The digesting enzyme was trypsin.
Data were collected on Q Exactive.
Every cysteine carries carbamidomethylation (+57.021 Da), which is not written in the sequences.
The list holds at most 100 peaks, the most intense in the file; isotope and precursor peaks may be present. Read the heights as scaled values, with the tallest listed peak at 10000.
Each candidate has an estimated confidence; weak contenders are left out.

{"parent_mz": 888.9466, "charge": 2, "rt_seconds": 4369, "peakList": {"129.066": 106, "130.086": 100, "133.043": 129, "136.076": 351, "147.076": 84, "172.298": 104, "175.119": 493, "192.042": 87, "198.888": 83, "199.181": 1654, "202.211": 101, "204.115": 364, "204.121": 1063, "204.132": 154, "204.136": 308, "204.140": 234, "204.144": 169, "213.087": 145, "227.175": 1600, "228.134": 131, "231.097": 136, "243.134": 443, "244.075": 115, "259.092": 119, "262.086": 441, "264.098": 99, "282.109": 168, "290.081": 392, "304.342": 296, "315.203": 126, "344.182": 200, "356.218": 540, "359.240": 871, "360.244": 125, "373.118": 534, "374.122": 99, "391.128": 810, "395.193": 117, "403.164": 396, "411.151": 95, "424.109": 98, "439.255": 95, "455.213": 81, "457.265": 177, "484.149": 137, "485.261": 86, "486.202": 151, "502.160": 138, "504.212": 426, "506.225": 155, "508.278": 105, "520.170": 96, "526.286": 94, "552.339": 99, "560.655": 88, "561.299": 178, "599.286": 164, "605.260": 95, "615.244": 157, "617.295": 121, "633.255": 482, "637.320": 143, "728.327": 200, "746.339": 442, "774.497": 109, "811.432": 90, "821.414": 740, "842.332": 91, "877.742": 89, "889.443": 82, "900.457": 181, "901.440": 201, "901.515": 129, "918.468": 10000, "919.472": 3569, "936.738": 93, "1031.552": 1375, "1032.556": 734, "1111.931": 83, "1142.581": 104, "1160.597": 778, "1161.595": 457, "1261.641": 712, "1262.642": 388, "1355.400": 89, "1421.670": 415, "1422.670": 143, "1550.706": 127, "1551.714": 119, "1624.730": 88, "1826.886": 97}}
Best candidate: LLECTELPPYSDAIR
Match confidence: high, 99%
Other candidates: none
Mods: only the fixed ones; Molecular formula: C78H125N19O26S; Calculated mass: 1775.8764 Da; Precursor mass error: +1.3 ppm; Explained intensity: 81%; Bonds covered: 10 of 14; Cleavage: one end was not made by the enzyme; Order taken from the database: P9-Y10, S11-D12, A13-I14
Assigned peaks: imm C(cam) 133.043; imm Y 136.076; y1 175.119; a2 199.181; int TE-H2O 213.087; b2 227.175; int TE 231.097; int LE 243.134; int CT-H2O 244.075; int CT 262.086; int EC 290.081; int TEL 344.182; b3 356.218; y3 359.240; y3 iso1 360.244; int ECT-H2O 373.118; int ECT-H2O iso1 374.122; int ECT 391.128; int LEC 403.164; int LECT 504.212; int ECTE 520.170; y5 561.299; b5-H2O 599.286; b5 617.295; b6-H2O 728.327; b6 746.339; y7 821.414; y8-H2O 900.457; y8-NH3 901.440; y8 918.468; y8 iso1 919.472; y9 1031.552; y9 iso1 1032.556; y10-H2O 1142.581; y10 1160.597; y10 iso1 1161.595; y11 1261.641; y11 iso1 1262.642; y12 1421.670; y12 iso1 1422.670; y13 1550.706; y13 iso1 1551.714